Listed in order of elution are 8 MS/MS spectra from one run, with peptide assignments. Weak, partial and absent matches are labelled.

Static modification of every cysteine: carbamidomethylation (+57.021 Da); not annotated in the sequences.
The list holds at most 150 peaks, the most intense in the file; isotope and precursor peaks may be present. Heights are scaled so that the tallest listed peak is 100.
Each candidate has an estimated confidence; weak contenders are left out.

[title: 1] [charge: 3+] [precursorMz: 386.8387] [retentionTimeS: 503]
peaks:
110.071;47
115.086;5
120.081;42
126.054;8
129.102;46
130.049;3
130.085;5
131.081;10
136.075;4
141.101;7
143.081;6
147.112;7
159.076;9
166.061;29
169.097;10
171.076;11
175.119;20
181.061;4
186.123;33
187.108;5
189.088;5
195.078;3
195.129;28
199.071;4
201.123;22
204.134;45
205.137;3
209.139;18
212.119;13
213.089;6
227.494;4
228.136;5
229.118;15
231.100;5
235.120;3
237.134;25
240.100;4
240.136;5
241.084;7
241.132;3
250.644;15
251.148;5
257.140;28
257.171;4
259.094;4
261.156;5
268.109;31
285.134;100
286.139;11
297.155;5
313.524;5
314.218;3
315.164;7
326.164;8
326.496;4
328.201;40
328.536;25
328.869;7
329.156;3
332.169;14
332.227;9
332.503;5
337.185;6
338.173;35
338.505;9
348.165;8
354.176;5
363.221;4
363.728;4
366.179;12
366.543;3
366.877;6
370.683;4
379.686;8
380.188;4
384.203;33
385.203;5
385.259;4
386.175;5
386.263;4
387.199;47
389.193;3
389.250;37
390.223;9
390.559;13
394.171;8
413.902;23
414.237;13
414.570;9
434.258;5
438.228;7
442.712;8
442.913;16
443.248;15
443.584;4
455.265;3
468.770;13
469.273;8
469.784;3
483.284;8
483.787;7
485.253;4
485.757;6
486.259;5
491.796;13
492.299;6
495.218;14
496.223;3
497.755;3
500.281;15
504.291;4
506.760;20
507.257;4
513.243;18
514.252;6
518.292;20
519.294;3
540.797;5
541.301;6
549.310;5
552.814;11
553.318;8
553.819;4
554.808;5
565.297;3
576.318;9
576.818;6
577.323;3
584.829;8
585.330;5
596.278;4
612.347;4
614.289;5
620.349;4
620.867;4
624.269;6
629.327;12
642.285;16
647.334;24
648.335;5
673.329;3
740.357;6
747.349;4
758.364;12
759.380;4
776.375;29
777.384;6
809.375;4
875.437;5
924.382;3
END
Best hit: HPDDEMMKR
Conf.: moderate, 75%
Lower-ranked matches: none
Assignments: 175.12 (y1+); 434.26 (y3+); 565.30 (y4+); 809.38 (y6+); 924.38 (y7+); 235.12 (b2+); 110.07 (immonium H)
Probably co-isolated: FHVEEEGKGK (3+, m/z 387.20): 147.11 (y1+); 204.13 (y2+); 285.13 (b2+); 332.23 (y3+); 384.20 (b3+); 389.25 (y4+); 513.24 (b4+); 518.29 (y5+); 642.29 (b5+); 647.33 (y6+); 776.38 (y7+)

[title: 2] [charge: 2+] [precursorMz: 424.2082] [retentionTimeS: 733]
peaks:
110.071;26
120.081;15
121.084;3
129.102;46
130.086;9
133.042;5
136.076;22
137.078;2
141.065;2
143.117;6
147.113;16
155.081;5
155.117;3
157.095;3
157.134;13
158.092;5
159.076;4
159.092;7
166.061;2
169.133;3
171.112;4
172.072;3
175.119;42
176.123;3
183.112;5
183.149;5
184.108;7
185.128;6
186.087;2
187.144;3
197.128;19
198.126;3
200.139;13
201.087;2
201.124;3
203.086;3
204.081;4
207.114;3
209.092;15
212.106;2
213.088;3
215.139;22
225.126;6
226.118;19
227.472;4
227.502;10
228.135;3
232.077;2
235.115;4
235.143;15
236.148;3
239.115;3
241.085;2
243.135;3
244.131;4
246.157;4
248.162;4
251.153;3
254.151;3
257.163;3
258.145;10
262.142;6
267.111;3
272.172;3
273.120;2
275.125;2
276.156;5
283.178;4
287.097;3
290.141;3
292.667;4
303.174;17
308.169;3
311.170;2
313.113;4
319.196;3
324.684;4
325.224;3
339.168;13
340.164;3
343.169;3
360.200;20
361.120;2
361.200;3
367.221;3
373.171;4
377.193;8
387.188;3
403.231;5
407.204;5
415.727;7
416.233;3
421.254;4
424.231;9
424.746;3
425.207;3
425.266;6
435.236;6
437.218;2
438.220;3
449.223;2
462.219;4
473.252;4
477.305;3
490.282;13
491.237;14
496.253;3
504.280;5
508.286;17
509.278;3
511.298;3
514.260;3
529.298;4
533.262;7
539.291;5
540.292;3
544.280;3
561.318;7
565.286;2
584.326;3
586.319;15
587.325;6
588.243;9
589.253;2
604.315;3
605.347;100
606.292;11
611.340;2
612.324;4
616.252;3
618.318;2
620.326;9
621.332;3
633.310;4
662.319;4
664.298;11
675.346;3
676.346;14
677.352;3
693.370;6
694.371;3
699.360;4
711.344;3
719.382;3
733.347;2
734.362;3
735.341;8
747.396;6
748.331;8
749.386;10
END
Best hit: GNDAIMAR
Conf.: high, 90%
Lower-ranked matches: none
Mods: none | Chemical formula: C33H58N12O12S | From protein: Cytoplasmic aconitate hydratase (ACO1, Q0VCU1) | Residues whose order the peaks leave open: G1-N2
Assignments: 175.12 (y1+); 246.16 (y2+); 377.19 (y3+); 490.28 (y4+); 561.32 (y5+); 676.35 (y6+); 172.07 (b2+); 287.10 (b3+); 158.09 (y1-NH3+); 473.25 (y4-NH3+); 387.19 (y7-NH3++); 176.12 (y1+ M+1); 677.35 (y6+ M+1)

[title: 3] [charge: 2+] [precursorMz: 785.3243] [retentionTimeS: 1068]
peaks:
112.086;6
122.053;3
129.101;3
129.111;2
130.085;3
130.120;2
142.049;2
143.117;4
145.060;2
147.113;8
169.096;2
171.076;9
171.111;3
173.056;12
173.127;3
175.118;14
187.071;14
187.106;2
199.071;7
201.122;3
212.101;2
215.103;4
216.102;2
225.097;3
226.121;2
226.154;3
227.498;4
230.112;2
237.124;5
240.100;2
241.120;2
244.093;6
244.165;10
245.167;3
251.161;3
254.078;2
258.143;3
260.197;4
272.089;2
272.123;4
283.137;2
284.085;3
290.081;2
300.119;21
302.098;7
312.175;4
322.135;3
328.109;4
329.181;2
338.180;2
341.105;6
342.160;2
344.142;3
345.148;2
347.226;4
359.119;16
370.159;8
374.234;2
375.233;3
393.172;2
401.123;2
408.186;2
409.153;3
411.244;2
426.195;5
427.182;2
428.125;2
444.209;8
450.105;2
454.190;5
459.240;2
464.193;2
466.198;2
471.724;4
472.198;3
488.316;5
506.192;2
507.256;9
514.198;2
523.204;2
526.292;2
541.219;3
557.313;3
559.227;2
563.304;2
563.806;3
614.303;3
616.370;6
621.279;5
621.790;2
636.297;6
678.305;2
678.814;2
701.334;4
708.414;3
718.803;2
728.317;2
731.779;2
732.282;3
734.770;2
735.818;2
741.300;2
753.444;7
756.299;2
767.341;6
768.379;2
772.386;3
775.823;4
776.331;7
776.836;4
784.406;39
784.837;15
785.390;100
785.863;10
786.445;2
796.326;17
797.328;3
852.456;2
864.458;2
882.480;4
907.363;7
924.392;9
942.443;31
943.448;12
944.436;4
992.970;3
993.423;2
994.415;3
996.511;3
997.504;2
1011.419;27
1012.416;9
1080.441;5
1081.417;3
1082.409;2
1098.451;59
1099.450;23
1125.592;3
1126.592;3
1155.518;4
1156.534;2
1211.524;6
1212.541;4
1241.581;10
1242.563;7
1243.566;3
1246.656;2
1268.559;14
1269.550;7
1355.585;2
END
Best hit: DGEGLSSQCECSIK
Conf.: very high, 99%
Lower-ranked matches: none
Mods: only the fixed ones | Chemical formula: C60H100N18O27S2 | From protein: Desmoglein 3 (DSG3, E1BM91) | Residues whose order the peaks leave open: D1-G2
Assignments: 147.11 (y1+); 260.20 (y2+); 347.23 (y3+); 507.26 (y4+); 636.30 (y5+); 796.33 (y6+); 924.39 (y7+); 1011.42 (y8+); 1098.45 (y9+); 1211.52 (y10+); 1268.56 (y11+); 173.06 (b2+); 302.10 (b3+); 359.12 (b4+); 472.20 (b5+); 559.23 (b6+); 129.10 (y1-H2O+); 130.09 (y1-NH3+); 907.36 (y7-NH3+); 993.42 (y8-H2O+); 994.42 (y8-NH3+); 1080.44 (y9-H2O+); 1081.42 (y9-NH3+); 718.80 (y13-H2O++); 284.09 (b3-H2O+); 341.11 (b4-H2O+); 454.19 (b5-H2O+); 541.22 (b6-H2O+); 756.30 (b8-H2O+); 145.06 (a2+); 444.21 (a5+); 776.33 (prec-H2O++); 143.12 (internal GL-CO); 171.11 (internal GL); 173.13 (internal LS-CO); 187.07 (internal GE); 201.12 (internal LS); 244.09 (internal GEG); 258.14 (internal GLS); 290.08 (internal CE); 776.84 (prec-H2O++ M+1); 797.33 (y6+ M+1); 1012.42 (y8+ M+1); 1099.45 (y9+ M+1)

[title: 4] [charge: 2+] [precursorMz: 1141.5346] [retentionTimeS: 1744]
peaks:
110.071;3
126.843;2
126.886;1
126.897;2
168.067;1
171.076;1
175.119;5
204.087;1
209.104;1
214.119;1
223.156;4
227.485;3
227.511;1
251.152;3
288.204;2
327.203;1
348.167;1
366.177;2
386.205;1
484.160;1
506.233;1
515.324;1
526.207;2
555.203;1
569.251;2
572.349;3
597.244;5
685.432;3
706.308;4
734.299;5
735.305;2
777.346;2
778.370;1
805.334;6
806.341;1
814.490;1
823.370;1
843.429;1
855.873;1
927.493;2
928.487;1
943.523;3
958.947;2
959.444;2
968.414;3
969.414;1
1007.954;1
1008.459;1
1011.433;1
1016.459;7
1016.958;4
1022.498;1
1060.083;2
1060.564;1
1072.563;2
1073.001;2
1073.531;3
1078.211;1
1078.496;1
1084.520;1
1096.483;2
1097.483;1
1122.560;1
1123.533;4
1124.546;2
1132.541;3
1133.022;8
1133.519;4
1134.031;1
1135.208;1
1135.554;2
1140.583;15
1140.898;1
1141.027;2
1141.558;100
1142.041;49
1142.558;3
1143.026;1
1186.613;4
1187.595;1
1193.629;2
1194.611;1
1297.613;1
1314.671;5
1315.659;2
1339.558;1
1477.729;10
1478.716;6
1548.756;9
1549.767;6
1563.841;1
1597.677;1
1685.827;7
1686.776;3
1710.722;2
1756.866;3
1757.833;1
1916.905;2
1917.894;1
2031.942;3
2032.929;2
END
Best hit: HIDCAHAYQNEEEIGQVIR
Conf.: very high, 99%
Lower-ranked matches: none
Mods: only the fixed ones | Chemical formula: C96H148N30O33S | Residues whose order the peaks leave open: Q16-V17
Assignments: 175.12 (y1+); 288.20 (y2+); 515.32 (y4+); 572.35 (y5+); 685.43 (y6+); 814.49 (y7+); 943.52 (y8+); 1072.56 (y9+); 1186.61 (y10+); 1314.67 (y11+); 1477.73 (y12+); 1548.76 (y13+); 1685.83 (y14+); 843.43 (y14++); 1756.87 (y15+); 1916.91 (y16+); 958.95 (y16++); 2031.94 (y17+); 1016.46 (y17++); 1073.00 (y18++); 251.15 (b2+); 366.18 (b3+); 526.21 (b4+); 597.24 (b5+); 734.30 (b6+); 805.33 (b7+); 968.41 (b8+); 1096.48 (b9+); 1339.56 (b11+); 1710.72 (b14+); 855.87 (b14++); 1297.61 (y11-NH3+); 1007.95 (y17-NH3++); 348.17 (b3-H2O+); 223.16 (a2+); 569.25 (a5+); 706.31 (a6+); 777.35 (a7+); 1132.54 (prec-H2O++); 1133.02 (prec-NH3++); 209.10 (internal AH); 484.16 (internal DCAH); 110.07 (immonium H); 735.31 (b6+ M+1); 806.34 (b7+ M+1); 959.44 (y16++ M+1); 969.41 (b8+ M+1); 1008.46 (y17-NH3++ M+1); 1016.96 (y17++ M+1); 1097.48 (b9+ M+1); 1133.52 (prec-NH3++ M+1); 1549.77 (y13+ M+1); 1917.89 (y16+ M+1); 2032.93 (y17+ M+1)

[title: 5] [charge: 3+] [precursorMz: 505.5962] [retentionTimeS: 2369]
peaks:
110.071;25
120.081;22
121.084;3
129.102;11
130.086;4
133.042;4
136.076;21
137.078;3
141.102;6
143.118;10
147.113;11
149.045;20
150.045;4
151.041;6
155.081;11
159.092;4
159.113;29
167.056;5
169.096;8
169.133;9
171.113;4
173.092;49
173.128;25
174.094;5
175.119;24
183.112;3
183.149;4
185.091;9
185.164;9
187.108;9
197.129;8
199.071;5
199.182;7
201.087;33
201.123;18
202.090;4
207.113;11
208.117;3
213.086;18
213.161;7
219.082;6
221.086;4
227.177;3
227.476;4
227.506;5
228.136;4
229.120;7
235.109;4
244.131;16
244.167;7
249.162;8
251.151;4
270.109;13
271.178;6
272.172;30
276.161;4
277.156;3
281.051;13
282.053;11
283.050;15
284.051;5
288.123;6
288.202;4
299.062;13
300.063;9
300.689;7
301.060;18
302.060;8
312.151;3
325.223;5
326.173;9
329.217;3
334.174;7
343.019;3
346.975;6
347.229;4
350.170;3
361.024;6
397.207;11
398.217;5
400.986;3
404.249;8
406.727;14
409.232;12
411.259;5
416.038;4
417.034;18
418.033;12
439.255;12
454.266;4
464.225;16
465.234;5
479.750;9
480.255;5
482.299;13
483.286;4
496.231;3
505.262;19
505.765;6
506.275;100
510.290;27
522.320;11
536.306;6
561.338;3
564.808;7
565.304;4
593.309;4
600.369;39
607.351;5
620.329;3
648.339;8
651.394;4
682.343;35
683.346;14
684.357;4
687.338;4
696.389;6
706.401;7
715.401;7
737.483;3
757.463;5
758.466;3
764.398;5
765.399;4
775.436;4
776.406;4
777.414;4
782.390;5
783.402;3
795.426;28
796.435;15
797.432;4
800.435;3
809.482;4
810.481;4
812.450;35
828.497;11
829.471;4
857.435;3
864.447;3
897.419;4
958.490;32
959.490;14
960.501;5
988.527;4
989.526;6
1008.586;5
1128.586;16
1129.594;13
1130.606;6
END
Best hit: AESVGLYLCLHPR
Conf.: very high, 99%
Lower-ranked matches: none
Mods: only the fixed ones | Chemical formula: C67H107N19O19S | From protein: Dipeptidyl peptidase 3 (DPP3, A0AAA9T7D8) | Residues whose order the peaks leave open: A1-E2, G5-L6
Assignments: 175.12 (y1+); 272.17 (y2+); 409.23 (y3+); 522.32 (y4+); 682.34 (y5+); 795.43 (y6+); 398.22 (y6++); 958.49 (y7+); 479.75 (y7++); 1128.59 (y9+); 564.81 (y9++); 201.09 (b2+); 288.12 (b3+); 270.11 (b3-H2O+); 173.09 (a2+); 244.13 (internal SVG); 334.17 (internal GLY); 110.07 (immonium H); 133.04 (immonium C(cam)); 136.08 (immonium Y); 137.08 (immonium Y M+1); 174.09 (a2+ M+1); 202.09 (b2+ M+1); 480.26 (y7++ M+1); 565.30 (y9++ M+1); 683.35 (y5+ M+1); 796.44 (y6+ M+1); 797.43 (y6+ M+2); 959.49 (y7+ M+1); 960.50 (y7+ M+2); 1129.59 (y9+ M+1); 1130.61 (y9+ M+2)

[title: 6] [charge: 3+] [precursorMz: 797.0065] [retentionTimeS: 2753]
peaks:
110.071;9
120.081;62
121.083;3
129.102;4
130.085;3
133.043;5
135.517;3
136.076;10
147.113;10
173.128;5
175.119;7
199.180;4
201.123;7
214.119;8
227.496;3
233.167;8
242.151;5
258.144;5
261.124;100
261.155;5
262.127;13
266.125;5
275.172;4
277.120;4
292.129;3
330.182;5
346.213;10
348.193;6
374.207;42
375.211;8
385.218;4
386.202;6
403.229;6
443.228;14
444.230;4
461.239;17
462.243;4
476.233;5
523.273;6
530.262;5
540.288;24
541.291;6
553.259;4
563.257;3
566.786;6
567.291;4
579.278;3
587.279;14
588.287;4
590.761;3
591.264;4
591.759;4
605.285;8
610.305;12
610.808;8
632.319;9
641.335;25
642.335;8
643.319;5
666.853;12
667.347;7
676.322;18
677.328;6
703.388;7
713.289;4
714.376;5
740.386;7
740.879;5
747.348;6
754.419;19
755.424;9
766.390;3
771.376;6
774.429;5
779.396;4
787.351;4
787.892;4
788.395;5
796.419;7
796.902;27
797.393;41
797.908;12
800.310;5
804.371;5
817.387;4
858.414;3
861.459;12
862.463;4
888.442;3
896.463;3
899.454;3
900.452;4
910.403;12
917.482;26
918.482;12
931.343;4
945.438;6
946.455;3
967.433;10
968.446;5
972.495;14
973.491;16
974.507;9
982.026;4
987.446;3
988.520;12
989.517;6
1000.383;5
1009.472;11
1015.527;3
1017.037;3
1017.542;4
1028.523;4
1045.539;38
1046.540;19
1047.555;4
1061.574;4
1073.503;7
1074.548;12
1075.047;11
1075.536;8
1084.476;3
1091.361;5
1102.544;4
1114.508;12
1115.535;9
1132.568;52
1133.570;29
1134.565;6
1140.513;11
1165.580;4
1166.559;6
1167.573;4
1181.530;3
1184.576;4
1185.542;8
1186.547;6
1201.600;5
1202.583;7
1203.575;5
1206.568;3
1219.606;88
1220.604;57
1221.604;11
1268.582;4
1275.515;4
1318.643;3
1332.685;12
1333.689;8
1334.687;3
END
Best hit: MHGNLCSMCLAFYQAEAEEK
Conf.: very high, 99%
Lower-ranked matches: none
Mods: only the fixed ones | Chemical formula: C100H153N27O33S4 | From protein: SPINK5 protein (SPINK5, A6QQG1) | Residues whose order the peaks leave open: M1-L5, C9-L10, A17-E19
Assignments: 147.11 (y1+); 476.23 (y4+); 605.29 (y5+); 676.32 (y6+); 804.37 (y7+); 967.43 (y8+); 1114.51 (y9+); 1185.54 (y10+); 553.26 (b5+); 713.29 (b6+); 800.31 (b7+); 931.34 (b8+); 1275.52 (b11+); 129.10 (y1-H2O+); 130.09 (y1-NH3+); 258.14 (y2-H2O+); 787.35 (y7-NH3+); 110.07 (immonium H); 120.08 (immonium F); 133.04 (immonium C(cam)); 136.08 (immonium Y); 121.08 (immonium F M+1); 677.33 (y6+ M+1); 1186.55 (y10+ M+1)

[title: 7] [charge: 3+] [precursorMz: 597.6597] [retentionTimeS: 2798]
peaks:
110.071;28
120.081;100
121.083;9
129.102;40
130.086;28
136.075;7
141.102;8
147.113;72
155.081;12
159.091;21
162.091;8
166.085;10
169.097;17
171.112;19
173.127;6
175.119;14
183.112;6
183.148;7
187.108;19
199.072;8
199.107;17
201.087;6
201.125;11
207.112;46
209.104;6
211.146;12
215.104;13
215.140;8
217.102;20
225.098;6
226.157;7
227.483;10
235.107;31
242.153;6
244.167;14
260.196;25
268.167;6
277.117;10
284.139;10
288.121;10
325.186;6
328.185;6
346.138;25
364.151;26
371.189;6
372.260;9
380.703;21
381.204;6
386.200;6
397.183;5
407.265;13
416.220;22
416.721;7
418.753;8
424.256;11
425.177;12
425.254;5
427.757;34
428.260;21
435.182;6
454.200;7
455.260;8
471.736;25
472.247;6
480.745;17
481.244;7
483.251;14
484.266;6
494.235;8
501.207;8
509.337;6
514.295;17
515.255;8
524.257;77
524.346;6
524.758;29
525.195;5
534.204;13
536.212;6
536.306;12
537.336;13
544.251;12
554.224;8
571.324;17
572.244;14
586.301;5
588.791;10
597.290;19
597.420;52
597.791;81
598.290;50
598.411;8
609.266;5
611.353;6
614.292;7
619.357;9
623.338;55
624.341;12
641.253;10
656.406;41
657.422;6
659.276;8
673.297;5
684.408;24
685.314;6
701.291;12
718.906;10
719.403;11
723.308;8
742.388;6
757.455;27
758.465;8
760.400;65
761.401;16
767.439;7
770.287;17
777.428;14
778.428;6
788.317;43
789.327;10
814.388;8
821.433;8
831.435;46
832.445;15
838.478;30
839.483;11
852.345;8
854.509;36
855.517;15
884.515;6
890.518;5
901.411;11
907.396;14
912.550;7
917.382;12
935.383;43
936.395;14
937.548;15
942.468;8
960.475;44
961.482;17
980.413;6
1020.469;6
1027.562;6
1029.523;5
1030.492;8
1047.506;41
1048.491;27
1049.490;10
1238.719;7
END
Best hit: APWAGAPLHLGQGQFLK
Conf.: very high, 99%
Lower-ranked matches: none
Mods: none | Chemical formula: C85H127N23O20 | Residues whose order the peaks leave open: A1-P2, A4-A6, P7-L8, G11-G13
Assignments: 147.11 (y1+); 260.20 (y2+); 407.27 (y3+); 268.17 (y4++); 777.43 (y7+); 890.52 (y8+); 1027.56 (y9+); 619.36 (y11++); 718.91 (y14++); 169.10 (b2+); 129.10 (y1-H2O+); 130.09 (y1-NH3+); 760.40 (y7-NH3+); 380.70 (y7-NH3++); 141.10 (a2+); 110.07 (immonium H); 120.08 (immonium F); 159.09 (immonium W); 121.08 (immonium F M+1); 381.20 (y7-NH3++ M+1); 719.40 (y14++ M+1); 761.40 (y7-NH3+ M+1); 778.43 (y7+ M+1)
Probably co-isolated: FPGIGVLPGVPTGAGVKPK (3+, m/z 597.69): 244.17 (y2+); 372.26 (y3+); 571.32 (b6+); 656.41 (y7+); 684.41 (b7+); 757.46 (y8+); 838.48 (b9+); 854.51 (y9+); 937.55 (b10+)

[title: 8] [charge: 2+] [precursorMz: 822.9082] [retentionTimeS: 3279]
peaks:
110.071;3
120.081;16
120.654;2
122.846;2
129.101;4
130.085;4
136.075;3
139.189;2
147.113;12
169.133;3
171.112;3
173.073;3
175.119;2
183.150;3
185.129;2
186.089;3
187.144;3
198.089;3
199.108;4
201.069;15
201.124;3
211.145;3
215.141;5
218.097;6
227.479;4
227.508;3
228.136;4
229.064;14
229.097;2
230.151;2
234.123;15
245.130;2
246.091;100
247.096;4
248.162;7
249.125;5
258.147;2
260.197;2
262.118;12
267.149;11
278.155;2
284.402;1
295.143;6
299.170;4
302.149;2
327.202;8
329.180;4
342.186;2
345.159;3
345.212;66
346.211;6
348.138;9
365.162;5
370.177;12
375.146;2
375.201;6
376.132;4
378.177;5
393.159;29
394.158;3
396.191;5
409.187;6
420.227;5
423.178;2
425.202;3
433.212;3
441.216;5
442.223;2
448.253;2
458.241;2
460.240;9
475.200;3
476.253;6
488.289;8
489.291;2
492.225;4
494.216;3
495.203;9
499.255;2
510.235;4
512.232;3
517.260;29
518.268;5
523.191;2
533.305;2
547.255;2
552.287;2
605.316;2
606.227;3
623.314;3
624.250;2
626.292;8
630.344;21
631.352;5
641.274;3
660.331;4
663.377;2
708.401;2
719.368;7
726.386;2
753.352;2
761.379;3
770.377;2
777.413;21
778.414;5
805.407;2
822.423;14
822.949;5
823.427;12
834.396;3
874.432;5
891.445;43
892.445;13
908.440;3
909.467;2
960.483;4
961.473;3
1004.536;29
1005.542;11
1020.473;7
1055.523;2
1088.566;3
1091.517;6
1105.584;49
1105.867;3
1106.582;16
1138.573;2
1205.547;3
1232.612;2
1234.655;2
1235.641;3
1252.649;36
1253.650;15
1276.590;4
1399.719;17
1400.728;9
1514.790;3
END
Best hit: MNFFTLNFLGDPTK
Conf.: very high, 99%
Lower-ranked matches: none
Mods: none | Chemical formula: C77H113N17O21S | From protein: Carboxylic ester hydrolase (BREH1, F6RL89) | Residues whose order the peaks leave open: M1-N2
Assignments: 147.11 (y1+); 248.16 (y2+); 345.21 (y3+); 460.24 (y4+); 517.26 (y5+); 630.34 (y6+); 777.41 (y7+); 891.45 (y8+); 1004.54 (y9+); 1105.58 (y10+); 1252.65 (y11+); 1399.72 (y12+); 246.09 (b2+); 393.16 (b3+); 641.27 (b5+); 129.10 (y1-H2O+); 130.09 (y1-NH3+); 230.15 (y2-H2O+); 327.20 (y3-H2O+); 499.26 (y5-H2O+); 874.43 (y8-NH3+); 1088.57 (y10-NH3+); 1234.66 (y11-H2O+); 1235.64 (y11-NH3+); 229.06 (b2-NH3+); 375.15 (b3-H2O+); 376.13 (b3-NH3+); 624.25 (b5-NH3+); 218.10 (a2+); 365.16 (a3+); 171.11 (internal LG); 199.11 (internal PT); 228.14 (internal LN); 234.12 (internal NF-CO); 262.12 (internal NF); 267.15 (internal FF-CO); 295.14 (internal FF); 329.18 (internal TLN); 375.20 (internal LNF); 378.18 (internal FFT-H2O); 396.19 (internal FFT); 409.19 (internal NFF); 476.25 (internal FTLN); 488.29 (internal LNFL); 510.24 (internal NFFT); 120.08 (immonium F); 247.10 (b2+ M+1); 394.16 (b3+ M+1); 489.29 (internal LNFL M+1); 518.27 (y5+ M+1); 631.35 (y6+ M+1); 778.41 (y7+ M+1); 892.45 (y8+ M+1); 1005.54 (y9+ M+1); 1106.58 (y10+ M+1); 1253.65 (y11+ M+1); 1400.73 (y12+ M+1)

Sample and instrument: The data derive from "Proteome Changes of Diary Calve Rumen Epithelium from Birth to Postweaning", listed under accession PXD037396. Sample origin: Bos taurus. Experimental condition: strain: Holstein; material: rumen epithelium. Digest: trypsin. Spectra from Q Exactive HF, fragmentation method HCD.